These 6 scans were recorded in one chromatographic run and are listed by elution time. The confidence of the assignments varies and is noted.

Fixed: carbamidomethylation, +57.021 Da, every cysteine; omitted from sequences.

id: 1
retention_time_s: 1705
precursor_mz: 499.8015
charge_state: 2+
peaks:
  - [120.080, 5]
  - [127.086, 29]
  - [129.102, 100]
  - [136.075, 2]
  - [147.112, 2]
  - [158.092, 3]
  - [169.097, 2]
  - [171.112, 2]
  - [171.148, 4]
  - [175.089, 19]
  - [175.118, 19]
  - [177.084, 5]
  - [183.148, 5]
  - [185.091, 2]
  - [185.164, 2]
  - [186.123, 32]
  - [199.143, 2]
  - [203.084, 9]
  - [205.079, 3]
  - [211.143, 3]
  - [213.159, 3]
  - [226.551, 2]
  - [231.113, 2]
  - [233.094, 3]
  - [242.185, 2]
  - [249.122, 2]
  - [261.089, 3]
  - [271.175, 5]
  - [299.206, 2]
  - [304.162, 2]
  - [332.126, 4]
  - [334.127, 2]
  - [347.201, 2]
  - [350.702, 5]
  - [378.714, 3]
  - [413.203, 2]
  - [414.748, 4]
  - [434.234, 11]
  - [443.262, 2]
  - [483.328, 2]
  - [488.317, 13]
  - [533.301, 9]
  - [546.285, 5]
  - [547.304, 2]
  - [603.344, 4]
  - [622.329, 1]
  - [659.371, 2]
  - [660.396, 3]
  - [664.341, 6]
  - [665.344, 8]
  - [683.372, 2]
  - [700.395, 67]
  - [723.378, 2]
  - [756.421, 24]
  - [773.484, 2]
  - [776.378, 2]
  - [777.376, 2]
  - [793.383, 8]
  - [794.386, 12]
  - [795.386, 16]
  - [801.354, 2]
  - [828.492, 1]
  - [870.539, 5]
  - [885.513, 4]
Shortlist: {"LGKPDSLIR": 0.99}
Share of listed intensity explained: 27% | From protein: dTDP-glucose 4,6-dehydratase (Ferpe_1106, H9UCG7) | Observed mass: 997.588 Da
Peak labels:
175.118	y1
488.317	y4
603.344	y5
700.395	y6
350.702	y6^2
828.492	y7
414.748	y7^2
885.513	y8
443.262	y8^2
171.112	b2
299.206	b3
158.092	y1-NH3
271.175	y2-NH3
683.372	y6-NH3
347.201	b7-H2O^2
413.203	int(PDSL)
Likely also present: AMEMVSTAR, charge 2, m/z 498.23; its peaks: b2 203.084, b3 332.126, y4 434.234, y5 533.301, y6 664.341, y7 793.383

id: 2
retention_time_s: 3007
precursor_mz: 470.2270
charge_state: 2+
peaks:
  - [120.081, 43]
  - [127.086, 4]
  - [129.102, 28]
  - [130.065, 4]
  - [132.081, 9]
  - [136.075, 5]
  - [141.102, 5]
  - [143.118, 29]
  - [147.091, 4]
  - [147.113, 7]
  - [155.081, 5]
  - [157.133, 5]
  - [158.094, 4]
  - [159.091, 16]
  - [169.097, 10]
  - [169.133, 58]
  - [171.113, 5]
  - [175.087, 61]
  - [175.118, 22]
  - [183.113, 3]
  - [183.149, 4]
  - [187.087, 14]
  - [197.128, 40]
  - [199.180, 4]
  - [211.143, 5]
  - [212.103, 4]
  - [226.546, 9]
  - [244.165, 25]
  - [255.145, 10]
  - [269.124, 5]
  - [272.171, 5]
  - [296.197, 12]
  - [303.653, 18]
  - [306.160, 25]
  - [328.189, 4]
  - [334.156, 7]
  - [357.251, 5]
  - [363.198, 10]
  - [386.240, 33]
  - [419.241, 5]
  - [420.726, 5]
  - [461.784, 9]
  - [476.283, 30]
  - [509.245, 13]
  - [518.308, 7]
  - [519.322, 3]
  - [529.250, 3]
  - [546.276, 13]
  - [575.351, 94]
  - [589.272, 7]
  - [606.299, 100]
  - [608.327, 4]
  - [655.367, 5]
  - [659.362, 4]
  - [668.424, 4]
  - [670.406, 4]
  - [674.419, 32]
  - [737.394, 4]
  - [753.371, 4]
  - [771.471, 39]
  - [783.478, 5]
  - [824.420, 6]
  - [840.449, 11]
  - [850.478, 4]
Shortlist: {"FWPGNYR": 0.85, "something unlisted": 0.15}
Share of listed intensity explained: 27% | From protein: Small-conductance mechanosensitive channel (Ferpe_1522, H9UDJ7) | Observed mass: 938.439 Da
Peak labels:
175.118	y1
509.245	y4
606.299	y5
303.653	y5^2
334.156	b2
158.094	y1-NH3
589.272	y5-NH3
306.160	a2
269.124	int(PGN)
120.081	F immonium
136.075	Y immonium
159.091	W immonium

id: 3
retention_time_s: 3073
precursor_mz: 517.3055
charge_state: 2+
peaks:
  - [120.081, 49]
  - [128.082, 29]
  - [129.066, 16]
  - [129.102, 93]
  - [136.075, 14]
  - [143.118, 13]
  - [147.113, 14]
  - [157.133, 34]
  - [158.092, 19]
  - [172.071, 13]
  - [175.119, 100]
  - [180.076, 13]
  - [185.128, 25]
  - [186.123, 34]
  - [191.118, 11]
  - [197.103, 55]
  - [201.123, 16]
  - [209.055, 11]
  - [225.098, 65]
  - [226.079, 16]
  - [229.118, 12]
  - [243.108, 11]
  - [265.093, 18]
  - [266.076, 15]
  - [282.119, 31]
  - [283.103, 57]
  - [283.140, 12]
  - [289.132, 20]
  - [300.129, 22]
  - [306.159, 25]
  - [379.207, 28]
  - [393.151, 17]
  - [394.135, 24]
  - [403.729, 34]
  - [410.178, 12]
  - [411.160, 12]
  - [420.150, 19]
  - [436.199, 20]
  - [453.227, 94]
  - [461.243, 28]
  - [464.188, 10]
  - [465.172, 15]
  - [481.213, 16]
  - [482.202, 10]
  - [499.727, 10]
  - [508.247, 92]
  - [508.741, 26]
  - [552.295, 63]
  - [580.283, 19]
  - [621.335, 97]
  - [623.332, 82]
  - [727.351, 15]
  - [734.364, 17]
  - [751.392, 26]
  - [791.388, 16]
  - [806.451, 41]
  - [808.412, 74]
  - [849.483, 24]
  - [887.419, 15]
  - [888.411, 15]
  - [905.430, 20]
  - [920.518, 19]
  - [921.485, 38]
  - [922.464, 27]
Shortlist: {"IAAANLYGIK": 0.90}
Share of listed intensity explained: 11% | From protein: NAD(FAD)-dependent dehydrogenase (Ferpe_0559, H9UB01) | Observed mass: 1032.596 Da
Peak labels:
147.113	y1
849.483	y8
920.518	y9
185.128	b2
129.102	y1-H2O
157.133	a2
136.075	Y immonium

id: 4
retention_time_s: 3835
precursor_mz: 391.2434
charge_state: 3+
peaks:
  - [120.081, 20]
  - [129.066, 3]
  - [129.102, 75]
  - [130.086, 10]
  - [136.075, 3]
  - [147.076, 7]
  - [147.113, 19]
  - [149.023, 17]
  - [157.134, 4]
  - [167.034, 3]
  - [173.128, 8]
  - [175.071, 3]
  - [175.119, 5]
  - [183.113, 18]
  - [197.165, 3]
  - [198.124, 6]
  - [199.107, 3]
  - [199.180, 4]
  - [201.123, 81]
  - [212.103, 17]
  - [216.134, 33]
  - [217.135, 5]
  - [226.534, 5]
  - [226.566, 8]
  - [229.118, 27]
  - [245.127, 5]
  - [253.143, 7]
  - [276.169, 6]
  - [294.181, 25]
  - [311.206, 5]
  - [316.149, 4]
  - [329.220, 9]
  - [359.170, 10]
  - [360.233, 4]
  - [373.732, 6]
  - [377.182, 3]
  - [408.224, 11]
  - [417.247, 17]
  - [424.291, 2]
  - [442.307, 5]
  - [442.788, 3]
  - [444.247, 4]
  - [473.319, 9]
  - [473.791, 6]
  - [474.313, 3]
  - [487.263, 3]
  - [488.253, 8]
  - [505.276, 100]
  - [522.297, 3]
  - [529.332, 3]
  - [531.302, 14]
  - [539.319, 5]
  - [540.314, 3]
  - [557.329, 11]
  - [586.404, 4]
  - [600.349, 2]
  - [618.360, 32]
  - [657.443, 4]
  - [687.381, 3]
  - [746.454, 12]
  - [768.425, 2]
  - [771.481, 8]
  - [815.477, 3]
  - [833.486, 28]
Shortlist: {"SSLLNAIIGKR": 0.70, "SSLLNALIGKR": 0.20}
Observed mass: 1170.708 Da
Peak labels (best match):
175.119	y1
360.233	y3
473.319	y4
586.404	y5
657.443	y6
329.220	y6^2
771.481	y7
442.788	y8^2
175.071	b2
147.076	a2
Likely also present: LDLSKIPNFK, charge 3, m/z 392.23; its peaks: y1 147.113, b2 229.118, y2 294.181, y3 408.224, y4 505.276, b5 557.329, y5 618.360, y6 746.454, y7 833.486

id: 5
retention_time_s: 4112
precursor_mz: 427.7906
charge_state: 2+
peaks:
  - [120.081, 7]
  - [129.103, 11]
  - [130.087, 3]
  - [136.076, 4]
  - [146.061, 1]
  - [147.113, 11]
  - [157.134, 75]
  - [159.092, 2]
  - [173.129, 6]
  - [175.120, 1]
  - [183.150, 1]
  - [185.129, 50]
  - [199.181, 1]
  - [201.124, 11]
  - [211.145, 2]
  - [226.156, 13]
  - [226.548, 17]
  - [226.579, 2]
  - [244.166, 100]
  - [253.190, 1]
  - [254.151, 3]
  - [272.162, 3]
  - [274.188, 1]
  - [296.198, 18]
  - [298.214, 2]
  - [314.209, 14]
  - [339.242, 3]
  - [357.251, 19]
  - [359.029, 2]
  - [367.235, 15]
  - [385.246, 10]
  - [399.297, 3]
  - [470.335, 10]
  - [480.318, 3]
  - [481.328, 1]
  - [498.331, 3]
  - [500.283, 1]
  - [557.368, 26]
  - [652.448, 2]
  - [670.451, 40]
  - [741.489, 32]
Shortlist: {"LALSILPK": 0.99}
Share of listed intensity explained: 91% | From protein: FCP1 homology domain-containing protein (Ferpe_1862, H9UEG9) | Observed mass: 853.567 Da
Peak labels:
147.113	y1
244.166	y2
357.251	y3
470.335	y4
557.368	y5
670.451	y6
741.489	y7
185.129	b2
298.214	b3
385.246	b4
498.331	b5
129.103	y1-H2O
130.087	y1-NH3
226.156	y2-H2O
339.242	y3-H2O
652.448	y6-H2O
367.235	b4-H2O
480.318	b5-H2O
157.134	a2
173.129	int(LS-CO)
183.150	int(LP-CO)
201.124	int(LS)
211.145	int(LP)
254.151	int(ALS-H2O)
272.162	int(ALS)
296.198	int(LSI-H2O)
314.209	int(LSI)

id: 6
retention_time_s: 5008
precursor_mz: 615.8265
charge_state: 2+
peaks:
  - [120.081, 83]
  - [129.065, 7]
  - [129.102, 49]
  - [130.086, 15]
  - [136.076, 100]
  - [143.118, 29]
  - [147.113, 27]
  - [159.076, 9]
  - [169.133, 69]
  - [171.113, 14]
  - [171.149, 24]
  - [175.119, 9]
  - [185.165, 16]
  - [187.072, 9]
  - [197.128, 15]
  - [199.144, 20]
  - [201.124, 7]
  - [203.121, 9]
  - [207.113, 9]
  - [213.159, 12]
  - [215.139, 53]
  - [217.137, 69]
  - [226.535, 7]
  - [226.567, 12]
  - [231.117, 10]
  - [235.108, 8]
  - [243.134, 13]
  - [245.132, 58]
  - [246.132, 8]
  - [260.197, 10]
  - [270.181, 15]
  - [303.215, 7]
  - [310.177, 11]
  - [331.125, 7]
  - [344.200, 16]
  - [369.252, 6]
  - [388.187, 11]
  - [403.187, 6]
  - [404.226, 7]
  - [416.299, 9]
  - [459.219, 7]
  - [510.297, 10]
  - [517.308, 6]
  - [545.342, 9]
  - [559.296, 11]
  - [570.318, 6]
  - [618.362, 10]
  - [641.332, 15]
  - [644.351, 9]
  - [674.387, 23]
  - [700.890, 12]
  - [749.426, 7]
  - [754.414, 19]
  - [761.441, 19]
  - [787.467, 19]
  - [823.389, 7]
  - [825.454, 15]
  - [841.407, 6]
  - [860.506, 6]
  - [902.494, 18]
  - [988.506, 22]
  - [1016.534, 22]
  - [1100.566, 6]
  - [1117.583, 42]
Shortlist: {"EIYALMSLYK": 0.99}
Share of listed intensity explained: 29% | From protein: ClpP class periplasmic serine protease (Ferpe_1168, H9UCM2) | Observed mass: 1229.638 Da
Peak labels:
147.113	y1
310.177	y2
510.297	y4
641.332	y5
754.414	y6
825.454	y7
243.134	b2
129.102	y1-H2O
130.086	y1-NH3
404.226	y7-H2O^2
388.187	b3-H2O
459.219	b4-H2O
215.139	a2
136.076	Y immonium
Likely also present: LMVVLGITNDIEEIRK, charge 3, m/z 615.02; its peaks: b2 245.132, y2 303.215, b3 344.200, y3 416.299, y4 545.342, y5 674.387, y6 787.467, y7 902.494, y8 1016.534, y9 1117.583

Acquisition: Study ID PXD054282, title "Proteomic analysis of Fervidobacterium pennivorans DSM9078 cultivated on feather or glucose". Origin (species): Fervidobacterium pennivorans DSM 9078. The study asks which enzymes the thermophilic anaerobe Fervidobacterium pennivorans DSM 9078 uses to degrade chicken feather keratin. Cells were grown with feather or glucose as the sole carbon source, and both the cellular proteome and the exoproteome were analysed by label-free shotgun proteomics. Sample details: strain: DSM 9078; genome: CP003260. The digesting enzyme was trypsin. Recorded on Orbitrap Exploris 480.